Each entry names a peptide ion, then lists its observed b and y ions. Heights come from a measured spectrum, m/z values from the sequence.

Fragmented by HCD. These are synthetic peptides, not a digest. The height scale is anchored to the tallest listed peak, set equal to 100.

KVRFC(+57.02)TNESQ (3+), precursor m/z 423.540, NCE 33
1035.504 <3.3> (b8)
906.461 <10.1> (b7)
792.419 <5.6> (b6)
691.371 <3.8> (b5)
561.772 <16.5> (b9 2+)
531.340 <2.4> (b4)
518.256 <36.9> (b8 2+)
453.734 <47.6> (b7 2+)
396.713 <11.9> (b6 2+)
384.272 <5.6> (b3)
346.189 <5.3> (b5 2+)
234.108 <17.4> (y2)
228.171 <1.4> (b2)
147.076 <100.0> (y1)

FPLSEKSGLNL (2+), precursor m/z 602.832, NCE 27
1073.563 <3.9> (b10)
1057.589 <7.6> (y10)
960.536 <49.9> (y9)
959.520 <15.6> (b9)
847.452 <45.8> (y8)
846.436 <2.1> (b8)
789.414 <0.8> (b7)
760.420 <10.9> (y7)
702.382 <2.3> (b6)
631.377 <5.7> (y6)
574.287 <3.3> (b5)
537.285 <9.8> (b10 2+)
529.298 <100.0> (y10 2+)
503.282 <1.5> (y5)
480.772 <3.0> (y9 2+)
445.245 <3.8> (b4)
358.213 <9.1> (b3)
246.145 <9.3> (y2)
245.128 <25.4> (b2)
132.102 <4.8> (y1)

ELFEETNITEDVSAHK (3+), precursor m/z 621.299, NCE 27
1343.644 <4.4> (y12)
1214.601 <8.9> (y11)
1113.553 <12.2> (y10)
999.511 <15.5> (y9)
976.462 <1.9> (b8)
886.427 <100.0> (y8)
866.923 <2.6> (y15 2+)
863.378 <5.1> (b7)
810.381 <82.7> (y14 2+)
785.379 <38.7> (y7)
749.335 <2.0> (b6)
736.847 <64.5> (y13 2+)
672.326 <71.1> (y12 2+)
656.336 <23.2> (y6)
607.804 <44.3> (y11 2+)
557.280 <11.8> (y10 2+)
541.309 <10.6> (y5)
519.245 <3.1> (b4)
500.259 <5.6> (y9 2+)
443.717 <14.8> (y8 2+)
442.241 <18.7> (y4)
393.193 <3.4> (y7 2+)
390.202 <3.8> (b3)
355.209 <5.9> (y3)
284.172 <11.6> (y2)
271.158 <1.4> (y5 2+)
243.134 <31.4> (b2)
147.113 <7.8> (y1)

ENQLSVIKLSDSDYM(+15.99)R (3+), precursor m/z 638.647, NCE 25
1130.515 <1.3> (y9)
1002.420 <6.9> (y8)
892.946 <1.5> (y15 2+)
889.336 <15.8> (y7)
835.925 <19.1> (y14 2+)
802.304 <11.7> (y6)
784.420 <0.6> (b7)
771.895 <40.8> (y13 2+)
715.362 <100.0> (b13 2+)
715.353 <100.0> (y12 2+)
687.277 <9.7> (y5)
671.837 <21.6> (y11 2+)
671.336 <0.6> (b6)
622.303 <24.8> (y10 2+)
600.245 <4.8> (y4)
572.267 <1.4> (b5)
565.761 <19.5> (y9 2+)
513.303 <0.7> (b9 2+)
501.713 <1.5> (y8 2+)
485.218 <7.6> (y3)
445.171 <1.5> (y7 2+)
401.655 <1.6> (y6 2+)
372.151 <8.8> (b3)
344.142 <1.5> (y5 2+)
322.154 <0.7> (y2)
244.093 <4.3> (b2)
243.112 <3.6> (y3 2+)
175.119 <0.5> (y1)

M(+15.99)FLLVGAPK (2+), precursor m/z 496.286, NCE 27
844.529 <20.9> (y8)
748.406 <4.5> (b7)
697.461 <100.0> (y7)
677.369 <1.8> (b6)
620.348 <4.3> (b5)
584.377 <97.0> (y6)
521.279 <11.8> (b4)
471.293 <57.1> (y5)
422.768 <0.9> (y8 2+)
408.195 <66.4> (b3)
372.224 <45.6> (y4)
349.234 <1.4> (y7 2+)
315.203 <6.5> (y3)
295.111 <48.4> (b2)
292.692 <0.5> (y6 2+)
244.166 <57.6> (y2)
147.113 <3.1> (y1)

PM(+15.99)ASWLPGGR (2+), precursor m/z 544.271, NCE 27
990.483 <19.1> (y9)
843.447 <100.0> (y8)
772.410 <44.0> (y7)
702.328 <16.8> (b6)
685.378 <31.3> (y6)
589.244 <7.8> (b5)
499.299 <25.4> (y5)
495.745 <9.7> (y9 2+)
403.165 <13.0> (b4)
386.215 <82.5> (y4)
316.133 <23.9> (b3)
289.162 <4.1> (y3)
245.095 <61.8> (b2)
175.119 <4.2> (y1)

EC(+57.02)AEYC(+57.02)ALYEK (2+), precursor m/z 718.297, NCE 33
1146.514 <79.5> (y9)
1075.476 <68.7> (y8)
946.434 <100.0> (y7)
783.371 <97.1> (y6)
623.340 <47.2> (y5)
552.303 <38.9> (y4)
439.219 <86.9> (y3)
361.118 <35.4> (b3)
290.081 <52.9> (b2)
276.155 <35.7> (y2)
147.113 <52.4> (y1)